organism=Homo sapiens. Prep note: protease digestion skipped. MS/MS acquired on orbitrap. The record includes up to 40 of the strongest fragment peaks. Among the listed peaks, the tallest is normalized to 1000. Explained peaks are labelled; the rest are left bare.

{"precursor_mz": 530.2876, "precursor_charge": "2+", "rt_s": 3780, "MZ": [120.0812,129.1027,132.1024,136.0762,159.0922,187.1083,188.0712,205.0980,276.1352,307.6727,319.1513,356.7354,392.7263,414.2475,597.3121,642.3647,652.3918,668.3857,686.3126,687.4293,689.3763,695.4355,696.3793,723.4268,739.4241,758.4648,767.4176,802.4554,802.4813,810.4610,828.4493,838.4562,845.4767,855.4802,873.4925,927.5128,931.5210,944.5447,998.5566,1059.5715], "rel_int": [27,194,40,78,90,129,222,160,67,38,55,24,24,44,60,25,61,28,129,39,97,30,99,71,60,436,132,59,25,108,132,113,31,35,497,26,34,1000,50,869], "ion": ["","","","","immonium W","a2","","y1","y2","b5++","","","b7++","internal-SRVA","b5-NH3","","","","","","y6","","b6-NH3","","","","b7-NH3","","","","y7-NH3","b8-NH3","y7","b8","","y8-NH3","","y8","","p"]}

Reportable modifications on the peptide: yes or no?
No.

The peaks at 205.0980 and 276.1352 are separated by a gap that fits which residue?
gap=71.0372; residue=alanine (A); residue mass=71.0371

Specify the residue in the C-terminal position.
Tryptophan (W)

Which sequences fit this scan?
DVRSRVAAW 99%

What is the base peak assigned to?
The peak at m/z 944.5447 is assigned to y8, which represents the last 8 residues (VRSRVAAW), charge 1+.

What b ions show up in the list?
b5, b7 and b8.

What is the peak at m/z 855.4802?
That's b8 at m/z 855.4802, in other words the first 8 residues (DVRSRVAA), charge 1+.

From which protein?
Epidermal growth factor receptor kinase substrate 8 (EPS8, Q12929), residues 228 to 236.